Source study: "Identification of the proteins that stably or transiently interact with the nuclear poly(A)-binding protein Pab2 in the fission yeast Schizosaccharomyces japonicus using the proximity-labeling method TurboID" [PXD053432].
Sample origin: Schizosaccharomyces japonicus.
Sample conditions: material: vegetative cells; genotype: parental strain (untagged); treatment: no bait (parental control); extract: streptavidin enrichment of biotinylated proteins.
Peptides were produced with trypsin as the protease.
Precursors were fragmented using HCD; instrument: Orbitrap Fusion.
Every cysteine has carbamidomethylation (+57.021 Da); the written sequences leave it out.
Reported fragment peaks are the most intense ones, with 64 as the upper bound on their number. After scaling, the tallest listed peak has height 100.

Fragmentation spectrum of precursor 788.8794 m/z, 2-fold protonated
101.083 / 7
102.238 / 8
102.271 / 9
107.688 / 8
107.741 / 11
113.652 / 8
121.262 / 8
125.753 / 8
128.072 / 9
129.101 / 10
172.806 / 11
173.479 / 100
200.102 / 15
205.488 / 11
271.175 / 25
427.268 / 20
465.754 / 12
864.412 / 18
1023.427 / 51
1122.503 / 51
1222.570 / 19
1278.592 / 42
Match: AAGVGVVCTDEEIEK
Posterior probability: 90%
Mods: only the fixed ones
Elemental formula: C65H109N17O26S
Calculated monoisotopic mass: 1575.7450 Da
Mass error: -0.5 ppm
Cleavages seen: 4 of 14
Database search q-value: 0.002
Precursor neutral mass: 1575.744 Da
Stretches of unproven order: A1-G3, G5-V6, C8-K15
Matched peaks: 1023.427 y8, 1122.503 y9, 1278.592 y11, 200.102 b3, 129.101 y1-H2O